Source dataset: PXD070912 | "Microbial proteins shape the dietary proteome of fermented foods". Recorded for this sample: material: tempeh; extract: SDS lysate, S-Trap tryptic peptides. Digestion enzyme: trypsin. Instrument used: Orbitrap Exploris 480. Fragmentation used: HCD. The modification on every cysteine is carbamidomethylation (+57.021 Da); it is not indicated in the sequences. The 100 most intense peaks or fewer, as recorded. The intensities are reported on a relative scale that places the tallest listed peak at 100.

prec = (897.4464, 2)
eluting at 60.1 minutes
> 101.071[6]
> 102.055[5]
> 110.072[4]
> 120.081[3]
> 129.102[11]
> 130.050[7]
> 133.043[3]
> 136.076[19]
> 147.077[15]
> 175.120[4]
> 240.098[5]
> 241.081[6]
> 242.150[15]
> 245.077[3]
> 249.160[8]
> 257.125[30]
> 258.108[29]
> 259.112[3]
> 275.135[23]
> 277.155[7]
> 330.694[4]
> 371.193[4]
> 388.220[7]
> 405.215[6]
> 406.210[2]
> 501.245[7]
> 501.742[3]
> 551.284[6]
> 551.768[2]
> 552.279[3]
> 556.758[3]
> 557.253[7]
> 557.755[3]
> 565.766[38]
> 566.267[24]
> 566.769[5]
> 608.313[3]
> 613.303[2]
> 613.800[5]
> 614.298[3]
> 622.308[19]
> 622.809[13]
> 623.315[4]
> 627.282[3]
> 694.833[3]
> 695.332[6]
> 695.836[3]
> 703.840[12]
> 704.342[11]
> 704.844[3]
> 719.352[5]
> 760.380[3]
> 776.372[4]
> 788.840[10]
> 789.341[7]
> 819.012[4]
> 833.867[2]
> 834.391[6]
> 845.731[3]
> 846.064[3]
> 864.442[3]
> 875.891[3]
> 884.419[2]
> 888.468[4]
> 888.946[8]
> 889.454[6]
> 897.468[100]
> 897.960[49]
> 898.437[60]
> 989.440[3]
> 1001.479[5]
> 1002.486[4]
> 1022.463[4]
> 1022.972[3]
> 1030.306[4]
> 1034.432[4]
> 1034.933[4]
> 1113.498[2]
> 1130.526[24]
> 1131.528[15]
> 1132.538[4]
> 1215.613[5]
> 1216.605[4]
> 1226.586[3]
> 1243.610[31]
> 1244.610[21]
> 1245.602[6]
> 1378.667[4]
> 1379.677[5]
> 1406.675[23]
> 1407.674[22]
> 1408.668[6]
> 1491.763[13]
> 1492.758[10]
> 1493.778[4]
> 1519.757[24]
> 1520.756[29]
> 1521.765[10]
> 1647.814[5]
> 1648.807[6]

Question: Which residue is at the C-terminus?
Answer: Glutamine (Q).

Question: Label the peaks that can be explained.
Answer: y1 +Q at 147.077, y2 +Q at 275.135, y3 +I at 388.220, y4 +Y at 551.284, b6 at 719.352, b7 +G at 776.372, b9 +PQ at 1001.479, b9²⁺ at 501.245, b10 +E at 1130.526, b10²⁺ at 565.766, b11 +I at 1243.610, b11²⁺ at 622.308, b12 +Y at 1406.675, b12²⁺ at 703.840, b13 +I at 1519.757, b13²⁺ at 760.380, b14 +Q at 1647.814, y1-NH3 at 130.050, y2-H2O at 257.125, y2-NH3 at 258.108, y3-NH3 at 371.193, b10-NH3 at 1113.498, b10-H2O²⁺ at 556.758, b10-NH3²⁺ at 557.253, b11-NH3 at 1226.586, b11-H2O²⁺ at 613.303, b11-NH3²⁺ at 613.800, b12-H2O²⁺ at 694.833, b12-NH3²⁺ at 695.332, a11 at 1215.613, a13 at 1491.763, internal IQ at 242.150, internal IY-CO at 249.160, internal IY at 277.155, internal YIQ at 405.215, Q immonium at 101.071, E immonium at 102.055, Y immonium at 136.076, y2-NH3 iso1 at 259.112, b9²⁺ iso1 at 501.742, b10-NH3²⁺ iso1 at 557.755, b10²⁺ iso1 at 566.267, b10²⁺ iso2 at 566.769, b11-NH3²⁺ iso1 at 614.298, b11²⁺ iso1 at 622.809, b11²⁺ iso2 at 623.315, b12-NH3²⁺ iso1 at 695.836, b12²⁺ iso1 at 704.342, b12²⁺ iso2 at 704.844, b9 iso1 at 1002.486, b10 iso1 at 1131.528, b10 iso2 at 1132.538, a11 iso1 at 1216.605, b11 iso1 at 1244.610, b12 iso1 at 1407.674, b12 iso2 at 1408.668, a13 iso1 at 1492.758, b13 iso1 at 1520.756, b13 iso2 at 1521.765, b14 iso1 at 1648.807

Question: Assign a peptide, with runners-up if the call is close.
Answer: RPSYTNGPQEIYIQQ (prob. 0.99)

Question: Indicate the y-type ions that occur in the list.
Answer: y1, y2, y3 and y4.

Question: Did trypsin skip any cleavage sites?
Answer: The peptide contains none.